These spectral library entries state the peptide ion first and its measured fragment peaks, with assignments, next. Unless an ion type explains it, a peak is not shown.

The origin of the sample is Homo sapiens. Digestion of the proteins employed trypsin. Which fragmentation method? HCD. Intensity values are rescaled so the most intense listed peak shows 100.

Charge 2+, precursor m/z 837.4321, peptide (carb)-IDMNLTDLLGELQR
101.07	5	imm(Q)
112.09	3	imm(R-NH3)
129.10	16	a1
158.09	5	y1-NH3
175.12	43	y1
199.18	8	internal LL-CO
200.14	9	internal NL-CO
201.12	14	internal DL-CO
215.14	4	internal LT
227.18	8	internal LL
228.13	11	internal NL
229.12	35	internal DL
242.15	12	internal LQ
286.15	11	y2-NH3
300.16	10	internal LGE
303.18	17	y2
329.18	4	internal NLT
330.17	7	internal LTD
375.17	4	a3
385.15	5	b3-H2O
399.24	8	y3-NH3
403.17	25	b3
416.26	34	y3
500.18	8	b4-NH3
517.21	16	b4
545.30	7	y4
585.30	7	y5-NH3
602.33	72	y5
630.30	7	b5
698.38	5	y6-NH3
715.41	55	y6
828.49	68	y7
943.52	54	y8
1044.57	100	y9
1157.65	34	y10
1271.70	19	y11
P(correct): 0.99

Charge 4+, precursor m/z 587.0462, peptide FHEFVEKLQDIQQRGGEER
110.07	20	imm(H)
120.08	16	imm(F)
175.12	17	y1
219.15	7	internal FV-CO
229.12	2	internal VE
242.15	4	internal LQ
247.14	2	internal FV
249.10	3	internal HE-H2O
249.12	14	internal EF-CO
257.14	26	a2
259.11	2	internal EF-H2O
267.11	9	internal HE
277.12	15	internal EF
285.13	100	b2
304.16	35	y2
357.17	2	internal LQD
358.18	4	internal EFV-H2O
376.19	2	internal EFV
396.17	5	b3-H2O
414.18	32	b3
476.91	2	y12³⁺
480.23	6	y8²⁺
506.76	5	b8-H2O²⁺
513.24	5	internal HEFV
515.77	4	b8²⁺
519.61	7	y13³⁺
536.78	66	y9²⁺
547.25	9	y5
550.28	48	y18⁴⁺
550.53	72	y18⁴⁺ M+1
550.78	62	y18⁴⁺ M+2
561.24	10	b4
562.62	4	y14³⁺
562.96	7	y14³⁺ M+1
582.54	4	precursor-H2O⁴⁺
582.79	7	precursor-NH3⁴⁺
583.04	13	precursor-NH3⁴⁺ M+1
594.29	41	y10²⁺
595.64	11	y15³⁺
632.31	5	a5
644.67	27	y16³⁺
645.00	35	y16³⁺ M+1
649.32	6	y11-H2O²⁺
649.81	22	y11-NH3²⁺
658.32	87	y11²⁺
660.31	12	b5
681.34	5	b17³⁺
686.32	2	y6-NH3
687.68	50	y17³⁺
688.02	75	y17³⁺ M+1
714.86	72	y12²⁺
733.37	8	y18³⁺
770.39	6	y13-NH3²⁺
778.91	30	y13²⁺
789.35	15	b6
834.42	2	y14-H2O²⁺
834.92	8	y14-NH3²⁺
843.43	28	y14²⁺
892.97	15	y15²⁺
917.45	4	b7
P(correct): 0.99

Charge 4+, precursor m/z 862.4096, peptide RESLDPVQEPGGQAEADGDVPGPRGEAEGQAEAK
240.10	7	internal QE-H2O
243.11	4	internal GGQ
258.11	18	internal QE
272.12	2	internal AEA
314.14	2	internal GGQA
325.19	8	internal PVQ
329.18	2	y3-H2O
340.16	27	internal PGGQ
347.19	2	y3
349.68	2	b6²⁺
355.16	2	internal QEP
411.20	8	internal PGGQA
418.23	5	y4
454.23	6	b8-H2O²⁺
463.24	2	b8²⁺
486.27	7	b4
527.77	2	b9²⁺
540.24	9	internal PGGQAE
583.29	5	b5-H2O
584.28	2	b5-NH3
601.29	100	b5
690.34	1	y14-NH3²⁺
698.35	16	b6
748.38	12	y15²⁺
769.42	15	a7
797.42	55	b7
834.41	7	y17²⁺
891.92	6	y18²⁺
897.48	2	a8
925.47	33	b8
927.45	10	y19²⁺
991.97	8	y20²⁺
1026.52	16	a9
1036.51	2	b9-H2O
1037.50	2	b9-NH3
1054.52	85	b9
1083.00	1	y22-NH3²⁺
1148.53	2	y24²⁺
1149.54	2	precursor³⁺
1188.55	2	y25-NH3²⁺
1197.05	11	y25²⁺
1197.55	19	y25²⁺ M+1
1208.60	5	b11
1252.58	2	y26-H2O²⁺
1265.61	7	b12
1379.67	2	y14-NH3
1396.69	12	y14
1495.75	7	y15
1667.80	5	y17
P(correct): 0.99